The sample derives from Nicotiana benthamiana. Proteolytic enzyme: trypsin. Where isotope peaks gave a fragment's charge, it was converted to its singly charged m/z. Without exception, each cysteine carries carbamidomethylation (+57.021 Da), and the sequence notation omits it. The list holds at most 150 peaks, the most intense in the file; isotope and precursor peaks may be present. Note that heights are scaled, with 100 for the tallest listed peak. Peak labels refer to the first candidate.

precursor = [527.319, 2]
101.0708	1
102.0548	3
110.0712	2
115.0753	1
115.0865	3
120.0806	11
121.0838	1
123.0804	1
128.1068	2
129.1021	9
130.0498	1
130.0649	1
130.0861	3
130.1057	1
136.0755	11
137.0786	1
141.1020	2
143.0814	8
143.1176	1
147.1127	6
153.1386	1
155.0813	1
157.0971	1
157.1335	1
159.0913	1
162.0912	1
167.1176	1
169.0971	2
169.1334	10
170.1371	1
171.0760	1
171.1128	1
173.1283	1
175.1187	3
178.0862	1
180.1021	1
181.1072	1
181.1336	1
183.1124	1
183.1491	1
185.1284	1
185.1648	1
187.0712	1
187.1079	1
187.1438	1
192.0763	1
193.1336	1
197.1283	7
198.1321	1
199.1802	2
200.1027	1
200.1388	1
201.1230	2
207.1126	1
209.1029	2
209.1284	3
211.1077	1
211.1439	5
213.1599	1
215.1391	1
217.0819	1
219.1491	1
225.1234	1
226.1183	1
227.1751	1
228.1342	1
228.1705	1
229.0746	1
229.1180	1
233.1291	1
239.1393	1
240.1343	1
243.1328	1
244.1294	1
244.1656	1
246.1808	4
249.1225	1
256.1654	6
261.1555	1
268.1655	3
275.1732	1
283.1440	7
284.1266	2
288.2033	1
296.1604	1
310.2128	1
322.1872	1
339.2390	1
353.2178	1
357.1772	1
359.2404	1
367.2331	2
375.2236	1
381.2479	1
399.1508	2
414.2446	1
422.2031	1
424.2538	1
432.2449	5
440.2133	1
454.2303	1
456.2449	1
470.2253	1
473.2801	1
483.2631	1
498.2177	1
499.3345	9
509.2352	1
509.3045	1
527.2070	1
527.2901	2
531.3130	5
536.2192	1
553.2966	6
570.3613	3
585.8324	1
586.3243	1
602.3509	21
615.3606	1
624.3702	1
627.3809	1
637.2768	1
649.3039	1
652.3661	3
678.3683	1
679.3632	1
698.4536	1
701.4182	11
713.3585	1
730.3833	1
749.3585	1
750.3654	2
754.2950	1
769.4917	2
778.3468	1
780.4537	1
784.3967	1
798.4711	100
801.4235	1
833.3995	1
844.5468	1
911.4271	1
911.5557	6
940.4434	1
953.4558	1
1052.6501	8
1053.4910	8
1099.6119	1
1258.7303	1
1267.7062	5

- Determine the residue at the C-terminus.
  Residue: lysine (K).

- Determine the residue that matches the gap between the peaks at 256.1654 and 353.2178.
  The gap is 97.0524, which matches proline (P), residue mass 97.0528.

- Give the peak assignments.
  - 147.11: y1+ +K
- 246.18: y2+ +V
- 375.22: y3+ +E
- 432.24: y4+ +G
- 531.31: y5+ +V
- 602.35: y6+ +A
- 701.42: y7+ +V
- 798.47: y8+ +P
- 911.56: y9+ +L
- 143.08: b2+ +AA
- 256.17: b3+ +L
- 353.22: b4+ +P
- 129.10: y1-H2O+
- 130.09: y1-NH3+
- 780.45: y8-H2O+
- 115.09: a2+
- 228.17: a3+
- 143.12: VA-CO internal
- 157.10: VG internal
- 157.13: AL-CO internal
- 169.13: PV-CO internal
- 171.11: VA internal
- 183.15: LP-CO internal
- 185.13: AL internal
- 187.07: GE internal
- 197.13: PV internal
- 201.12: EV-CO internal
- 211.11: EV-H2O internal
- 211.14: LP internal
- 228.13: AVG internal
- 229.12: EV internal
- 268.17: PVA internal
- 310.21: LPV internal
- 357.18: AVGE internal
- 367.23: PVAV internal
- 381.25: ALPV internal
- 424.25: PVAVG internal
- 553.30: PVAVGE internal
- 102.05: immonium E
- 170.14: PV-CO internal isotope
- 198.13: PV internal isotope

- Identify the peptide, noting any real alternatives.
  * AALPVAVGEVK [99%]

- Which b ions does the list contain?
  b2, b3 and b4.

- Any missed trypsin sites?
  No.

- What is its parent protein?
  Cleavage and polyadenylation specificity factor subunit 6-like (LOC104237032, A0A1U7XIC9, Nicotiana sylvestris), residues 87 to 97; it is shared, with other genes numbering 2.